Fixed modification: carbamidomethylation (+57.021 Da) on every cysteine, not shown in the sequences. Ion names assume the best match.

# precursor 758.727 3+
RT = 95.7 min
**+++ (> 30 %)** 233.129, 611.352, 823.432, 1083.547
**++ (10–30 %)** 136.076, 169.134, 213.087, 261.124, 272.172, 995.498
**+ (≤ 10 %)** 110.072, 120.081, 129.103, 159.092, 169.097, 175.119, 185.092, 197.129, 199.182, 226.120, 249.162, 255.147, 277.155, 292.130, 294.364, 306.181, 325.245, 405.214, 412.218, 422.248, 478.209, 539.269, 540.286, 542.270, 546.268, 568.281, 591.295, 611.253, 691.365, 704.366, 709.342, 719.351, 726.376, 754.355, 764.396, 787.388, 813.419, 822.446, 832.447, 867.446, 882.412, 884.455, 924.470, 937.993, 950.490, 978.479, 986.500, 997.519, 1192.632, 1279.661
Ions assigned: y1 +R = 175.119, y2 +P = 272.172, y5 +PLE = 611.352, y5++ = 306.181, y6 +D = 726.376, y7 +P = 823.432, y7++ = 412.218, y8 +Y = 986.500, y9 +P = 1083.547, y9++ = 542.270, y11 +PV = 1279.661, y13++ +GA = 704.366, b2 +YL = 277.155, b4 +YQ = 568.281, b5 +W = 754.355, b6 +L = 867.446, b7 +G = 924.470, b8 +A = 995.498, y2-NH3 = 255.147, y6-NH3 = 709.342, b8-NH3 = 978.479, a2 = 249.162, a4 = 540.286, internal AP = 169.097, internal PV-CO = 169.134, internal PD-CO = 185.092, internal PV = 197.129, internal PD = 213.087, internal GAP = 226.120, internal PY-CO = 233.129, internal PY = 261.124, internal YQ = 292.130, internal LYQ = 405.214, internal YQW = 478.209, internal LYQW = 591.295, imm. Y = 136.076, imm. W = 159.092
Best candidate: YLYQWLGAPVPYPDPLEPR
P(correct): 98%
Lower-ranked matches: none found
Mods: none; Formula: C111H156N24O28; Monoisotopic mass: 2273.1521 Da; From protein: Osteocalcin (BGLAP, P02818); Position in protein: 52-70; Taxon: Homo sapiens; Order not shown by the fragments: Y1-L2, Y3-Q4, P9-V10, P15-E17

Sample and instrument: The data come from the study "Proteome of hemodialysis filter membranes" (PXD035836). Biological source: Homo sapiens. Sample details: material: hemodialysis membrane eluate; clinical group: end stage renal disease; treatment: hemodialysis; extract: chaotropic buffer elution; time: day 5; method: Orbitrap Exploris 480 with FAIMS. The protease here was trypsin. Fragmentation: HCD.